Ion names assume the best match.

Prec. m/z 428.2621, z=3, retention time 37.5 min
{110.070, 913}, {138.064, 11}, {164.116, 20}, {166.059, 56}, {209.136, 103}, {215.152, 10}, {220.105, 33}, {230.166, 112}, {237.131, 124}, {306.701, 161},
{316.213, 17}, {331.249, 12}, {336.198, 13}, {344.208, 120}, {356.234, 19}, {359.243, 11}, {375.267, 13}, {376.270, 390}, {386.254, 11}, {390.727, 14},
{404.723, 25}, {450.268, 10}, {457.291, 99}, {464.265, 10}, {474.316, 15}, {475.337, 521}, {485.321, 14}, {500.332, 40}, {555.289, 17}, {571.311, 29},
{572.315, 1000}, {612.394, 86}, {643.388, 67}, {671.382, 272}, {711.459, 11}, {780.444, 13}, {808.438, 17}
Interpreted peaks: 376.270 -> y1 +K[TMT6plex] | 475.337 -> y2 +V | 612.394 -> y3 +H | 306.701 -> y3^2+ | 711.459 -> y4 +V | 356.234 -> y4^2+ | 344.208 -> b1 +[TMT6plex]-N | 457.291 -> b2 +I | 572.315 -> b3 +D | 671.382 -> b4 +V | 808.438 -> b5 +H | 404.723 -> b5^2+ | 359.243 -> y1-NH3 | 555.289 -> b3-NH3 | 316.213 -> a1 | 643.388 -> a4 | 780.444 -> a5 | 209.136 -> internal-VH-CO | 237.131 -> internal-VH | 336.198 -> internal-VHV | 110.070 -> Imm-H | 230.166 -> tag ion
Proposed peptides:
* [TMT6plex]-NIDVHVK[TMT6plex], 99%
PTMs: a TMT 6/10/11-plex tag on the N-terminus and a TMT 6/10/11-plex tag on K7 | Chemical formula: C52[13C]8H101N13[15N]2O15 | Monoisotopic mass: 1281.7811 Da | Mass error: -12.9 ppm | Protein: Leukocyte elastase inhibitor B (Serpinb1b, Q8VHP7) | Organism: Mus musculus | Order taken from the database: none

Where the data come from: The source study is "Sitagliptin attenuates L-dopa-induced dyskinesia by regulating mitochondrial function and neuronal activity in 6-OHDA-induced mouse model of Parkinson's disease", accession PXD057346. The sample is from Mus musculus. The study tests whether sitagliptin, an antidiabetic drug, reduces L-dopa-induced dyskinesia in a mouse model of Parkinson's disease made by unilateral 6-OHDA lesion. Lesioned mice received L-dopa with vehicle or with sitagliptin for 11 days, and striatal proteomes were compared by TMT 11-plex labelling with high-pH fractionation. The sample: run type: fraction series; material: striatum; mixed conditions: vehicle + L-dopa and sitagliptin + L-dopa; fraction: fraction 01. Digestion protease: trypsin. Acquired on Orbitrap Exploris 240 with HCD.